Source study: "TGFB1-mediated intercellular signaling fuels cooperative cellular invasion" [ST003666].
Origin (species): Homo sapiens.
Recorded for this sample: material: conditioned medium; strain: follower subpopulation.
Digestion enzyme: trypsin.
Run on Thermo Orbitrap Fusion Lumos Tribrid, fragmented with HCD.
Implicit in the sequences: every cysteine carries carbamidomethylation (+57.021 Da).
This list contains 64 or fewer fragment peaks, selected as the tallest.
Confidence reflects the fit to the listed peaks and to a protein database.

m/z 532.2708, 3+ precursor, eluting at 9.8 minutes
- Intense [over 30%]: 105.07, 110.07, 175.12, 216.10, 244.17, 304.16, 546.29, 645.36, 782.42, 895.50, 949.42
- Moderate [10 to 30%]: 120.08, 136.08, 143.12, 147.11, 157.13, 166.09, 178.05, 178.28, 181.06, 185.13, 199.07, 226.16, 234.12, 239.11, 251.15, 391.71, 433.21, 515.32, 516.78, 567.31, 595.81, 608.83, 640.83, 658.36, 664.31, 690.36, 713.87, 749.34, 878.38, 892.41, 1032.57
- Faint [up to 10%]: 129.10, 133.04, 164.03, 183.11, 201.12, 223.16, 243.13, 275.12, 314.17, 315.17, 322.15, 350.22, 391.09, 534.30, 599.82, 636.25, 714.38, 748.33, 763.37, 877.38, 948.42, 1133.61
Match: SQVM[Oxidation]THLHVIEER - 0.99
Chemical formula: C67H111N21O22S; Theoretical neutral mass: 1593.7933 Da; Precursor mass error: -1.7 ppm; Matched intensity: 54%; Bonds covered: 11 of 12; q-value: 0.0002; Source protein: Amyloid beta precursor like protein 2 (APLP2, Q06481); Residues: 527-539; Taxon: Homo sapiens; Observed mass: 1593.791 Da; Residues the ladder does not order: S1-Q2
What each peak is:
110.07  imm. H
175.12  y1
199.07  b2-NH3
216.10  b2
223.16  int(HL-CO)
239.11  int(TH)
243.13  int(IE)
251.15  int(HL)
304.16  y2
315.17  b3
350.22  int(LHV)
391.71  y6++
433.21  y3
516.78  y8++
546.29  y4
567.31  y9++
608.83  y10-CH4SO++
640.83  y10++
645.36  y5
658.36  y11-CH4SO++
690.36  y11++
782.42  y6
895.50  y7
1032.57  y8
1133.61  y9